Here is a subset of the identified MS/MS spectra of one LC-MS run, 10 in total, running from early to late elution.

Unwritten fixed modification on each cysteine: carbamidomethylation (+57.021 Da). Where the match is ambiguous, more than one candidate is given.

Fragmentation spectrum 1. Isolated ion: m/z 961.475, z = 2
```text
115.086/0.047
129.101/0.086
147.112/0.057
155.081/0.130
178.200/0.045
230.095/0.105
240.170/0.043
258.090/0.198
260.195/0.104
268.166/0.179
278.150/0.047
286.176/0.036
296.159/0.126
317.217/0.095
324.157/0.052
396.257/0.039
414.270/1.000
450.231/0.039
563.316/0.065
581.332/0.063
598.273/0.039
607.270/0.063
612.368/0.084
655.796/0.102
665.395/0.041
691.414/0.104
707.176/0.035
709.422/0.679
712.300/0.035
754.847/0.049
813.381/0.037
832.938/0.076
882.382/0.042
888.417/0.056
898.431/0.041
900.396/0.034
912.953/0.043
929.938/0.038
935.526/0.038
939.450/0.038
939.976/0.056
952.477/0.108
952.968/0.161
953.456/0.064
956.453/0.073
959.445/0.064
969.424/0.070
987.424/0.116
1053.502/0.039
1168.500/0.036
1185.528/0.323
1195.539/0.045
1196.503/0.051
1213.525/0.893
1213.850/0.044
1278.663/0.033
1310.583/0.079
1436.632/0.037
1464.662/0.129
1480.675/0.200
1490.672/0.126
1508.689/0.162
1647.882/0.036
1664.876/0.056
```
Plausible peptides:
1. PCPSRNTSSPEPPTPGLK [99%]
Molecular formula: C81H132N24O28S; Backbone bonds with an ion: 12 of 17
Annotation: 414.27: y4; 1213.53: b11; 709.42: y7; 1185.53: a11; 1480.68: a14; 258.09: b2; 268.17: internal PGL; 1508.69: b14; 952.97: prec-17^2+; 155.08: internal PG; 296.16: internal PPT; 1490.67: b14-18; 987.42: b9; 952.48: prec-18^2+; 230.10: a2; 260.20: y2; 691.41: y7-18; 655.80: b12^2+; 317.22: y3; 129.10: y1-18; 612.37: y6; 1310.58: b12; 832.94: y16^2+; 969.42: b9-18; 563.32: internal PPTPGL; 607.27: b11^2+; 147.11: y1; 888.42: b17^2+; 1664.88: y16; 324.16: internal PEP; 1196.50: b11-17; 754.85: b14^2+; 278.15: internal PPT-18; 1195.54: b11-18; 912.95: y17^2+; 882.38: b8-18; 450.23: internal PPTPG; 598.27: b5; 396.26: y4-18; 935.53: y9; 813.38: b7; 900.40: b8

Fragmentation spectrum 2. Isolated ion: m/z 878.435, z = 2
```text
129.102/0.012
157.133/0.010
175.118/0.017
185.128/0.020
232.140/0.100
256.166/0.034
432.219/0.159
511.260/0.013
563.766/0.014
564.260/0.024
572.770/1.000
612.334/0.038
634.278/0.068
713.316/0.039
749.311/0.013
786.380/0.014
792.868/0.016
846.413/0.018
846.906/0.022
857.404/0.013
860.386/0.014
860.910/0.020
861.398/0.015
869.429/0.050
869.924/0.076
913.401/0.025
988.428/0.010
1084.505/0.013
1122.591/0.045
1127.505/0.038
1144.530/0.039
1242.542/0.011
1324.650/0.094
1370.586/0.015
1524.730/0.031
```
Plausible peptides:
1. LAALGADPAARDSDAEGR [90%]
Molecular formula: C71H118N24O28; Backbone bonds with an ion: 8 of 17
Annotation: 572.77: y11^2+; 432.22: y4; 232.14: y2; 1324.65: b14; 869.92: prec-17^2+; 634.28: y6; 869.43: prec-18^2+; 1122.59: b12; 1144.53: y11; 612.33: b7; 1127.51: y11-17; 256.17: b3; 1524.73: b16; 564.26: y11-17^2+; 185.13: b2; 175.12: y1; 1370.59: y14-17; 786.38: y16^2+; 563.77: y11-18^2+; 749.31: y7; 511.26: internal PAARD; 1242.54: y12-17; 157.13: a2

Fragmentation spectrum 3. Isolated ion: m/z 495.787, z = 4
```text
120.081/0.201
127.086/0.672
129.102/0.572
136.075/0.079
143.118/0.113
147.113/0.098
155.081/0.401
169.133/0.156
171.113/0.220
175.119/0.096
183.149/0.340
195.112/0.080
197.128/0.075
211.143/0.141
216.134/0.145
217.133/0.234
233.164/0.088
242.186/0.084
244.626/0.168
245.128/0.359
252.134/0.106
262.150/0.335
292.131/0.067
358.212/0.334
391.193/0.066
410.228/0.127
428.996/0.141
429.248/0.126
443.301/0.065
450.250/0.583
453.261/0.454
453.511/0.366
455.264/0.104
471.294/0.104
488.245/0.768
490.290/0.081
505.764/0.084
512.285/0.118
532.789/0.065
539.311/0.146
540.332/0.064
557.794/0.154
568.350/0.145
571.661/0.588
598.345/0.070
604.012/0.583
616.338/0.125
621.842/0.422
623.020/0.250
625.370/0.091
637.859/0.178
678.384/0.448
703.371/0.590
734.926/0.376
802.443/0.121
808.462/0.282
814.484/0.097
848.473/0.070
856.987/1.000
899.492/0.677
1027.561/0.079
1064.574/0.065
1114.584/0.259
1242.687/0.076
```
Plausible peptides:
1. IGPPFIIKSQPVSKPESR [99%]
Molecular formula: C91H150N24O25; Backbone bonds with an ion: 17 of 17
Annotation: 856.99: y15^2+; 488.25: y4; 899.49: y8; 127.09: internal GP-28; 703.37: y6; 571.66: y15^3+; 450.25: y8^2+; 604.01: y16^3+; 453.26: y16^4+; 678.38: y12^2+; 621.84: y11^2+; 155.08: internal GP; 734.93: y13^2+; 453.51: y16^4+ iso1; 245.13: internal PF; 262.15: y2; 358.21: internal PFI; 808.46: y14^2+; 1114.58: y10; 623.02: y17^3+; 217.13: internal PF-28; 171.11: b2; 120.08: imm. F; 244.63: y4^2+; 169.13: internal PV-28; 557.79: y10^2+; 539.31: y14^3+; 216.13: internal KS; 568.35: internal PPFII; 429.00: y15^4+; 429.25: y15^4+ iso1; 616.34: y5; 802.44: y7; 512.29: b5; 143.12: a2; 252.13: internal GPP; 471.29: internal PFII; 455.26: internal PPFI; 175.12: y1; 625.37: b6; 242.19: internal IK; 505.76: y9-17^2+; 490.29: y13^3+; 195.11: internal PP; 1027.56: y9; 1242.69: y11; 197.13: internal PV; 848.47: y15-17^2+; 391.19: y3

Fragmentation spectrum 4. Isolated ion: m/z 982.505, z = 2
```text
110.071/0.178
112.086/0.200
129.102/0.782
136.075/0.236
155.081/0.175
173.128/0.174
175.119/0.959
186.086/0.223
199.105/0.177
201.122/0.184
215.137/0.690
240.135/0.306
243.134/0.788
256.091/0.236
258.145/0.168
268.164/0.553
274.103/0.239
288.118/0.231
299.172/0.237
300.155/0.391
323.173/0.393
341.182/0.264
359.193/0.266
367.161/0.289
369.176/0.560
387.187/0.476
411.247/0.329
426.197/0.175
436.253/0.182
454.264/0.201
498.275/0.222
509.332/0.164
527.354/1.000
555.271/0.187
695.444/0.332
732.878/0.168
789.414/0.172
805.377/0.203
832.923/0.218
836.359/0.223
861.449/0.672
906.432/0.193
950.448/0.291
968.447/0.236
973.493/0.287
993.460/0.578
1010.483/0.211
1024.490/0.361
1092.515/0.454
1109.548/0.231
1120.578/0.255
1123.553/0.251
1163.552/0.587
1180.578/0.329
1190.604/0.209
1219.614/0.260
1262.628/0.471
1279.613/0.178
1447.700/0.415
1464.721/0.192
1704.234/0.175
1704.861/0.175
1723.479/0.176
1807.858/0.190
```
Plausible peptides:
1. IEGSLGQVAVSTCFSPRR [90%]
Molecular formula: C83H138N26O27S; Backbone bonds with an ion: 8 of 17
Annotation: 175.12: y1; 243.13: b2; 215.14: a2; 861.45: y16^2+; 1163.55: y10-17; 993.46: y8-17; 369.18: b4-18; 387.19: b4; 1262.63: y11-17; 1092.52: y9-17; 1447.70: y13-17; 300.16: b3; 411.25: y3-17; 1180.58: y10; 240.14: internal GSL-18; 973.49: prec-18^2+; 359.19: a4; 274.10: internal EGS; 299.17: internal LGQ; 256.09: internal EGS-18; 1109.55: y9; 186.09: internal GQ; 498.28: y4-17; 832.92: y15^2+; 1010.48: y8; 805.38: y6-17; 112.09: imm. R-17; 906.43: y7-17; 1464.72: y13; 555.27: y9^2+; 201.12: internal SL; 1704.86: y16-17; 173.13: internal SL-28; 789.41: y14^2+; 732.88: y13^2+; 258.15: internal GSL

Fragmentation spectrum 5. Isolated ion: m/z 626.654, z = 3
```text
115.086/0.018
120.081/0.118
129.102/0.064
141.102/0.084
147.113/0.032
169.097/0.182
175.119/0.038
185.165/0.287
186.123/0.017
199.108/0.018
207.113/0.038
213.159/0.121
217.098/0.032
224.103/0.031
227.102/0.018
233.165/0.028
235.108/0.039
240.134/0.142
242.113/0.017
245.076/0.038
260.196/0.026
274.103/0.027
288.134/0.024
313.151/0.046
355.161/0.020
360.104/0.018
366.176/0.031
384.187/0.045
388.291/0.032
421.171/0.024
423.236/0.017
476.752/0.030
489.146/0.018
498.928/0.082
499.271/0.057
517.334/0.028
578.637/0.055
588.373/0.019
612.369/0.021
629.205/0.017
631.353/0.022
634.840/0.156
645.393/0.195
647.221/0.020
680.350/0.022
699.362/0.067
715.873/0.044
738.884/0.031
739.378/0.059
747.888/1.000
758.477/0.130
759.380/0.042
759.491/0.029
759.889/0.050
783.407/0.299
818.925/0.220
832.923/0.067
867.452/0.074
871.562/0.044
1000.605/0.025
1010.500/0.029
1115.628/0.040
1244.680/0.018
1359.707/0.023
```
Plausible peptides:
1. GSPAAPEGALGYVREFTR [90%]
Molecular formula: C83H128N24O26; Backbone bonds with an ion: 8 of 17
Annotation: 747.89: y13^2+; 783.41: y14^2+; 818.93: y15^2+; 169.10: internal PA; 634.84: y11^2+; 240.13: internal PAA; 120.08: imm. F; 141.10: internal PA-28; 867.45: y16^2+; 699.36: y12^2+; 739.38: y13-17^2+; 578.64: y16^3+; 313.15: b4; 384.19: b5; 175.12: y1; 224.10: b3-18; 738.88: y13-18^2+; 366.18: b5-18; 476.75: y7-18^2+; 1010.50: y8-17; 355.16: internal APEG; 227.10: internal PE; 199.11: internal PE-28; 423.24: y3; 242.11: b3

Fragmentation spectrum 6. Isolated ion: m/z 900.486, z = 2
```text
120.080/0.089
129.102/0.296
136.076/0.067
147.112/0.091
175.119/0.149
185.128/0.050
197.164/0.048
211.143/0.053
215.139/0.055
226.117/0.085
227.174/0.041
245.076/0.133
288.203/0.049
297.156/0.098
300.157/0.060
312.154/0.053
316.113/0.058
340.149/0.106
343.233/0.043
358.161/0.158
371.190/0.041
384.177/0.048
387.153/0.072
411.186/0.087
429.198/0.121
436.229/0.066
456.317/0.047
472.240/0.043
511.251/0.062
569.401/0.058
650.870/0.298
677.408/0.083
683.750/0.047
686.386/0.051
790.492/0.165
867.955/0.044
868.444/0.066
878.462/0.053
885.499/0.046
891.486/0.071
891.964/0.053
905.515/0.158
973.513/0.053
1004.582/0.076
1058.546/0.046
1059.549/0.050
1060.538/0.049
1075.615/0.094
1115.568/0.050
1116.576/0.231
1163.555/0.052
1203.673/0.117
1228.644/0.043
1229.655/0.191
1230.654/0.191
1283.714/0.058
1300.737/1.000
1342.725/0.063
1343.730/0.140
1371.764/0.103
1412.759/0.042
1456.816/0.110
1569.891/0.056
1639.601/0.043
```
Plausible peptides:
1. EDLAAPGAAVDIKLGFGR [99%]
Molecular formula: C80H130N22O25; Backbone bonds with an ion: 12 of 17
Annotation: 1300.74: y13; 650.87: y13^2+; 790.49: y7; 905.52: y8; 358.16: b3; 175.12: y1; 245.08: b2; 429.20: b4; 1203.67: y12; 340.15: b3-18; 1371.76: y14; 297.16: internal AAPG; 1075.62: y10; 120.08: imm. F; 411.19: b4-18; 226.12: internal APG; 677.41: y6; 1004.58: y9; 891.49: prec-18^2+; 436.23: y4; 511.25: internal PGAAVD; 300.16: internal DLA; 1283.71: y13-17; 891.96: prec-17^2+; 686.39: y14^2+; 185.13: internal LA; 371.19: internal DLAA

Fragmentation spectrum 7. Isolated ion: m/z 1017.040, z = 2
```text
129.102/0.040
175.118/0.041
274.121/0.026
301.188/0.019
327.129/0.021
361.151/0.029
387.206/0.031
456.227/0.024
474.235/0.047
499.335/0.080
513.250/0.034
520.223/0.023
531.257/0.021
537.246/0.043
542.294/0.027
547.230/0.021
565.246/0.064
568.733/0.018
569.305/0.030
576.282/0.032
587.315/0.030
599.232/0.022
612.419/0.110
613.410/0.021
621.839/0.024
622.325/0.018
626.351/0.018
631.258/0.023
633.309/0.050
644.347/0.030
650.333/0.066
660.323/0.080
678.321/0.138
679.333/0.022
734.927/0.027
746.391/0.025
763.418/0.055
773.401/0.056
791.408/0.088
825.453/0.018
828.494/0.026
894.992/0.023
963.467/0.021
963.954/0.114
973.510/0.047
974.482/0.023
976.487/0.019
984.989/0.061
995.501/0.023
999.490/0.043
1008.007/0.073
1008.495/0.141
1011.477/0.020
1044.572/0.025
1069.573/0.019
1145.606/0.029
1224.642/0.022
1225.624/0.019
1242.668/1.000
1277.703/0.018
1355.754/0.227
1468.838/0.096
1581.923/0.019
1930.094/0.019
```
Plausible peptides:
1. GFSCLLLPTSETDLPVKR [99%]
Molecular formula: C90H149N23O28S; Backbone bonds with an ion: 10 of 17
Annotation: 1242.67: y11; 1355.75: y12; 678.32: b6; 612.42: y5; 1468.84: y13; 791.41: b7; 660.32: b6-18; 499.34: y4; 650.33: a6; 565.25: b5; 773.40: b7-18; 763.42: a7; 474.24: internal SCLL; 537.25: a5; 175.12: y1; 387.21: internal CLL; 1145.61: y10; 361.15: internal SCL; 734.93: y13^2+; 274.12: b3-18; 828.49: y7; 1044.57: y9; 621.84: y11^2+; 631.26: internal PTSETD; 547.23: b5-18; 1581.92: y14

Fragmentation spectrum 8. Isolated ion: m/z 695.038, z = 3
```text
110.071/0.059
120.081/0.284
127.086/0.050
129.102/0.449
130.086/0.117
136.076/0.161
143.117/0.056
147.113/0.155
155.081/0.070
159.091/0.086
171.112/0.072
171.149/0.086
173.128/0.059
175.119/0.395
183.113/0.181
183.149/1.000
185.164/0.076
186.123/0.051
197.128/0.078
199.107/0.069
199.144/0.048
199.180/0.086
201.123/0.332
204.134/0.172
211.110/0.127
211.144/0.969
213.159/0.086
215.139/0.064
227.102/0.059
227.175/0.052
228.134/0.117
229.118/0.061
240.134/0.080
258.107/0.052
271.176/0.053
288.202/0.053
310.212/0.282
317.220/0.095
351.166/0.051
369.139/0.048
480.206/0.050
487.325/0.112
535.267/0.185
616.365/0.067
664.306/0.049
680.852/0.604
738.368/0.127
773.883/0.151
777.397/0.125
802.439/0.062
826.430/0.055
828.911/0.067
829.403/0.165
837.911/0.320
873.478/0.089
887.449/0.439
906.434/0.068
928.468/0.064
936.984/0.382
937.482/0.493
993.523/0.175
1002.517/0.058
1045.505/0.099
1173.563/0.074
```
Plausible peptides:
1. PLVVQADAVQRELESCLR [99%]
Molecular formula: C88H151N27O29S; Backbone bonds with an ion: 13 of 17
Annotation: 183.15: a2; 211.14: b2; 680.85: y11^2+; 937.48: y16^2+ iso1; 887.45: y15^2+; 175.12: y1; 936.98: y16^2+; 837.91: y14^2+; 310.21: b3; 535.27: y4; 993.52: y17^2+; 829.40: y14-17^2+; 773.88: y13^2+; 738.37: y12^2+; 777.40: y6; 228.13: internal VQ; 1045.51: y8-17; 171.15: internal VV-28; 213.16: internal LV; 185.16: internal LV-28; 1173.56: y9-17; 171.11: internal AV; 906.43: y7; 828.91: y14-18^2+; 928.47: y16-17^2+; 143.12: internal AV-28; 271.18: y2-17; 288.20: y2; 258.11: internal ADA; 664.31: y5; 199.14: internal VV

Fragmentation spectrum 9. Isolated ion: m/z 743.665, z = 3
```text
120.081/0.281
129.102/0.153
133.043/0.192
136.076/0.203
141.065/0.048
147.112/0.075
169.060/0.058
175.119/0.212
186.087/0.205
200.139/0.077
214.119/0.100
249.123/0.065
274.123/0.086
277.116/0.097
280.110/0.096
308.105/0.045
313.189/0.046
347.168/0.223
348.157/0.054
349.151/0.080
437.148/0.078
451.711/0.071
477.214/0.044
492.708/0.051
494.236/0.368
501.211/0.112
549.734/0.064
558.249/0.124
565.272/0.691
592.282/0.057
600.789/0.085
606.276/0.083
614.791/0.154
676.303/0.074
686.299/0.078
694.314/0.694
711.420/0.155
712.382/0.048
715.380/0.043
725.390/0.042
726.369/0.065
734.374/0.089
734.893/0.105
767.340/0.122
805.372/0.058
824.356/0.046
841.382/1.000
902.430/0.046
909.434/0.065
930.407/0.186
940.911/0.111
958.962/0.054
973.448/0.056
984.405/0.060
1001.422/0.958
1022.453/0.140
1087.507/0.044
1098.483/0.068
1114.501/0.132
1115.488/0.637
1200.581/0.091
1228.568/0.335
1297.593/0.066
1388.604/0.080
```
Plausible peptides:
1. ANYFRDYANLCFEAFGDR [99%]
Molecular formula: C100H137N27O30S; Backbone bonds with an ion: 12 of 17
Annotation: 841.38: y7; 1001.42: y8; 694.31: y6; 565.27: y5; 1115.49: b9; 494.24: y4; 1228.57: b10; 120.08: imm. F; 347.17: y3; 175.12: y1; 186.09: b2; 136.08: imm. Y; 133.04: imm. C(cam); 930.41: b7; 614.79: b10^2+; 1022.45: y16^2+; 1114.50: y9; 558.25: b9^2+; 767.34: b6; 501.21: y8^2+; 277.12: internal FE; 280.11: internal CF-28; 1200.58: a10; 274.12: internal LC; 606.28: b10-17^2+; 1388.60: b11; 349.15: b3; 437.15: internal CFE; 686.30: b11-17^2+; 676.30: y6-18; 249.12: internal FE-28; 549.73: b9-17^2+; 169.06: b2-17; 348.16: internal FEA; 824.36: y7-17; 308.11: internal CF

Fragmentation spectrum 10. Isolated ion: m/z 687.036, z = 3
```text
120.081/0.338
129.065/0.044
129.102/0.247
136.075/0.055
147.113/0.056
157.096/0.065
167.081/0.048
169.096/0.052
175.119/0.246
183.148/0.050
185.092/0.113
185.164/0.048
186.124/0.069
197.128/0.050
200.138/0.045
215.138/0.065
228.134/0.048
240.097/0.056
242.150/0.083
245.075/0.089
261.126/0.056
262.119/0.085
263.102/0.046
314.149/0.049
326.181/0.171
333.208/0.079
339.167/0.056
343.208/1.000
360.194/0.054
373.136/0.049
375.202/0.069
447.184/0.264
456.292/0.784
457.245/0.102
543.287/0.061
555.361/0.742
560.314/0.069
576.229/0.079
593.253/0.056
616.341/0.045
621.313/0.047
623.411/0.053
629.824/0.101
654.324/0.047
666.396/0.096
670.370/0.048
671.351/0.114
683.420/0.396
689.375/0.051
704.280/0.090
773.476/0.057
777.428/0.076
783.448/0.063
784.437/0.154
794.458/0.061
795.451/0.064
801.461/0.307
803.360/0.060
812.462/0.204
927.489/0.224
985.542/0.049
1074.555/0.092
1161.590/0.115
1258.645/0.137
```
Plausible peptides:
1. GKFNLQLPSFDEQVIPAR [98%]
Molecular formula: C94H147N25O27; Backbone bonds with an ion: 12 of 17
Annotation: 343.21: y3; 456.29: y4; 555.36: y5; 683.42: y6; 120.08: imm. F; 801.46: b7; 447.18: internal PSFD; 175.12: y1; 927.49: y8; 812.46: y7; 326.18: y3-17; 784.44: b7-17; 1258.65: y11; 1161.59: y10; 671.35: b6-17; 185.09: internal PS; 629.82: y11^2+; 666.40: y6-17; 1074.56: y9; 245.08: internal DE; 262.12: internal FN; 242.15: internal LQ; 576.23: internal PSFDE; 560.31: b5; 186.12: b2; 375.20: internal FNL; 157.10: internal PS-28; 783.45: b7-18; 794.46: y7-18; 543.29: b5-17; 169.10: b2-17; 373.14: internal DEQ; 985.54: b9; 167.08: internal PS-18; 228.13: internal NL; 670.37: b6-18; 621.31: y11-17^2+; 263.10: internal FD; 200.14: internal NL-28

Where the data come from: Sample details: run type: standard. Peptide fragmentation: HCD. These are synthetic peptides, not a digest.